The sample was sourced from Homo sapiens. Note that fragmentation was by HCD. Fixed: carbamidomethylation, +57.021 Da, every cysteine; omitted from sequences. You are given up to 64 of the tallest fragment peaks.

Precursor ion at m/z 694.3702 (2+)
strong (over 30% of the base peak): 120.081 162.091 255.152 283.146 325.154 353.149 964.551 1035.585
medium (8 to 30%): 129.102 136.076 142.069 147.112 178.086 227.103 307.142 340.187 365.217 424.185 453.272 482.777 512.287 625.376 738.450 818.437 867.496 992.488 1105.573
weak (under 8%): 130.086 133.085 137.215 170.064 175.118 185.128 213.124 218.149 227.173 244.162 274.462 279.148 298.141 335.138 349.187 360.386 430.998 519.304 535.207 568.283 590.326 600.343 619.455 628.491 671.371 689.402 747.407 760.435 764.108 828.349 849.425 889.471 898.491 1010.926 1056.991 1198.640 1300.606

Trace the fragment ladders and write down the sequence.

The neutral mass is 1386.726 Da for the 2+ precursor at m/z 694.3702.

y ladder as read from the C-terminus, with water plus a proton (19.018) as the base:
y1 147.112: +128.094 = K
y2 218.149: +71.037 = A
y3 365.217: +147.068 = F
y4 512.287: +147.070 = F
y6 738.450: +226.163 = maybe L/I + L/I
y7 867.496: +129.046 = E
y8 964.551: +97.055 = P
y9 1035.585: +71.034 = A
y10 1198.640: +163.055 = Y
From the last y ion to the whole peptide (MH+): 189.09 = F with the terminal +42.01

b ladder (N-terminus first), start = proton (1.007):
b ion 353.149: +352.142 = a gap of unknown composition
b ion 424.185: +71.036 = A

So far the sequence reads [Acetyl]-FYAPE<226.163>FFAK, with masses in place of the unread parts.

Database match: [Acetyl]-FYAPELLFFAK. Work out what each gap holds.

LL accounts for the 226.163 gap (calc. 226.168).
Its calculated mass is 1386.722 Da, and the precursor gives 1386.726.

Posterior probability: 0.99
Ion assignments:
325.15  a(2)
964.55  y(8)
162.09  a(1)
353.15  b(2)
1035.59  y(9)
120.08  immonium F
482.78  y(8)²⁺
147.11  y(1)
512.29  y(4)
340.19  int(PEL)
136.08  immonium Y
227.10  int(PE)
129.10  y(1)-H2O
365.22  y(3)
738.45  y(6)
453.27  int(PELL)
424.19  b(3)
867.50  y(7)
218.15  y(2)
130.09  y(1)-NH3
335.14  b(2)-H2O
1198.64  y(10)
747.41  int(PELLFF)
298.14  int(APE)
227.17  int(LL)